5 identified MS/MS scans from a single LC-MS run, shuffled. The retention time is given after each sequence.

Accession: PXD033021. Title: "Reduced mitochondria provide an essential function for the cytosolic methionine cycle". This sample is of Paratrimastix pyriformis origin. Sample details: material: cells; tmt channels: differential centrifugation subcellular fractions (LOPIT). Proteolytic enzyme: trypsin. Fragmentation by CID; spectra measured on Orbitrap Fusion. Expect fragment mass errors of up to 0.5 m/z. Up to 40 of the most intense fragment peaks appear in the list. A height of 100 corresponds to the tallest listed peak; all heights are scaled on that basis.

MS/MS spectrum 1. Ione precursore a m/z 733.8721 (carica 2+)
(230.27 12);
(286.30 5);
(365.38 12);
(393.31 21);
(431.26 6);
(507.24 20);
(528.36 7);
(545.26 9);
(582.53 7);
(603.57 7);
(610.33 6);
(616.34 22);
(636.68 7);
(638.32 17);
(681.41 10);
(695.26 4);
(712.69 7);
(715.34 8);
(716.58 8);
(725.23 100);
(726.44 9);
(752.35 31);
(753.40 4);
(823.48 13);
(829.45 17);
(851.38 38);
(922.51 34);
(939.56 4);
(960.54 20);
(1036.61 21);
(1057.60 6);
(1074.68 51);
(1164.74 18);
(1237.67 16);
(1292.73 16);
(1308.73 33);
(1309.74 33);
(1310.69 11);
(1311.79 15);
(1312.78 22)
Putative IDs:
1. (tmt)-YNMNVANQQR, probability 99%
Fragment ions:
431.26,y3
545.26,y4
616.34,y5
715.34,y6
829.45,y7
960.54,y8
1074.68,y9
393.31,b1
507.24,b2
638.32,b3
752.35,b4
851.38,b5
922.51,b6
1036.61,b7
1164.74,b8
1292.73,b9
286.30,y2-NH3
528.36,y4-NH3
1057.60,y9-NH3
365.38,a1
610.33,a3
823.48,a5
725.23,parent-H2O++
753.40,b4 iso1
RT (min): 57.5

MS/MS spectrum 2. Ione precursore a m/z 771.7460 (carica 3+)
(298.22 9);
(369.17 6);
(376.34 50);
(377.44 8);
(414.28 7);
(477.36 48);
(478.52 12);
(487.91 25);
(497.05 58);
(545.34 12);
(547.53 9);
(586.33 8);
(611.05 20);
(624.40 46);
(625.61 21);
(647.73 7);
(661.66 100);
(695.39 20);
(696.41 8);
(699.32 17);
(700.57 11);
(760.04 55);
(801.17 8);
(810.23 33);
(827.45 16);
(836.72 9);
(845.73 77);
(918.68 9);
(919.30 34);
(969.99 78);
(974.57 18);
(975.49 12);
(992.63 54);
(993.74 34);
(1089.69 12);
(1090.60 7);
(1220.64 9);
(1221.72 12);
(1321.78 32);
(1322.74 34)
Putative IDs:
1. (tmt)-DAGLIGAFDMTPEAAFTK(tmt), probability 99%
Fragment ions:
376.34,y1
477.36,y2
624.40,y3
695.39,y4
992.63,y7
497.05,y7++
547.53,y8++
586.33,b4
699.32,b5
827.45,b7
414.28,b7++
974.57,b8
1089.69,b9
545.34,b9++
1220.64,b10
611.05,b10++
1321.78,b11
661.66,b11++
810.23,b14++
845.73,b15++
919.30,b16++
801.17,b14-H2O++
836.72,b15-H2O++
487.91,b8++ or y7-H2O++
377.44,y1 iso1
478.52,y2 iso1
696.41,y4 iso1
975.49,b8 iso1
993.74,y7 iso1
1090.60,b9 iso1
RT (min): 150.4

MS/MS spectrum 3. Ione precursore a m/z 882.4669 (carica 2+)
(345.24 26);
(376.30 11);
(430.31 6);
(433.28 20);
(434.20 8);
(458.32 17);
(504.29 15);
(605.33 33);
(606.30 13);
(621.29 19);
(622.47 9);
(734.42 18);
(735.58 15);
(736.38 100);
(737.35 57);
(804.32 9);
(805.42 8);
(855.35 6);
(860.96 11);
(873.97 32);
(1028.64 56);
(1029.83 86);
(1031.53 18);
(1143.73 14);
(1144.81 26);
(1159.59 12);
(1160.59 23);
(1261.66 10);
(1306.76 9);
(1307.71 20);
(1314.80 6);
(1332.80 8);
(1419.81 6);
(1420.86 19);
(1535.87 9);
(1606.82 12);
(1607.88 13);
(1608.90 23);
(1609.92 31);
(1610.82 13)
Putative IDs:
1. (tmt)-DLYDFFETAGK(tmt), probability 99%
Fragment ions:
376.30,y1
433.28,y2
504.29,y3
605.33,y4
734.42,y5
1028.64,y7
1143.73,y8
1306.76,y9
1419.81,y10
345.24,b1
458.32,b2
621.29,b3
736.38,b4
1159.59,b7
430.31,a2
855.35,a5
606.30,y4 iso1
622.47,b3 iso1
737.35,b4 iso1
RT (min): 141.8

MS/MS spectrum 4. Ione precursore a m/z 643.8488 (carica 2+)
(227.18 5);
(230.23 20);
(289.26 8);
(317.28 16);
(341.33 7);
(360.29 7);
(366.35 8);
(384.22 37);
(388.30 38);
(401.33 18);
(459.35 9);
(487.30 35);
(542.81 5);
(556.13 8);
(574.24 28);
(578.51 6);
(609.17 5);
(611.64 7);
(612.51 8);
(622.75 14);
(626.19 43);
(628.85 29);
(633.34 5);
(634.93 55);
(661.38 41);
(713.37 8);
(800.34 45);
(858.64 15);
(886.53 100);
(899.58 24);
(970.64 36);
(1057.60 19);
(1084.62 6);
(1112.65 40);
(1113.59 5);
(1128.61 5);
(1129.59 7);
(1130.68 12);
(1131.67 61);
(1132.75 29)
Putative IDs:
1. (tmt)-SAVSSPQPER, probability 99%
Fragment ions:
401.33,y3
626.19,y5
713.37,y6
800.34,y7
899.58,y8
970.64,y9
317.28,b1
388.30,b2
487.30,b3
574.24,b4
661.38,b5
886.53,b7
1112.65,b9
384.22,y3-NH3
289.26,a1
360.29,a2
459.35,a3
633.34,a5
1084.62,a9
634.93,parent-H2O++
1113.59,b9 iso1
RT (min): 41.4

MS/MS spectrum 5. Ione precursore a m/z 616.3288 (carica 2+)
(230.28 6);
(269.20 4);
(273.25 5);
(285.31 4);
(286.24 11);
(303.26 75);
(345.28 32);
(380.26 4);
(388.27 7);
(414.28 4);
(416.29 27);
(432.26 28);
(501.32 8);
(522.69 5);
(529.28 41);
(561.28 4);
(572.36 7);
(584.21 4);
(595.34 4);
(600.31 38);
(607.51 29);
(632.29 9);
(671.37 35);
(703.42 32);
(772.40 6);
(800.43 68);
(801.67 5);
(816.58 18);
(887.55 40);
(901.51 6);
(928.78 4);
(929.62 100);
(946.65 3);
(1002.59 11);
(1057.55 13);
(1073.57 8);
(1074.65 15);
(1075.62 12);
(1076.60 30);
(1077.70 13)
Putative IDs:
1. (tmt)-DAIAAEEQR, probability 99%
Fragment ions:
303.26,y2
432.26,y3
561.28,y4
632.29,y5
703.42,y6
816.58,y7
887.55,y8
345.28,b1
416.29,b2
529.28,b3
600.31,b4
671.37,b5
800.43,b6
929.62,b7
1057.55,b8
285.31,y2-H2O
286.24,y2-NH3
414.28,y3-H2O
388.27,a2
501.32,a3
572.36,a4
772.40,a6
901.51,a7
607.51,parent-H2O++
RT (min): 49.0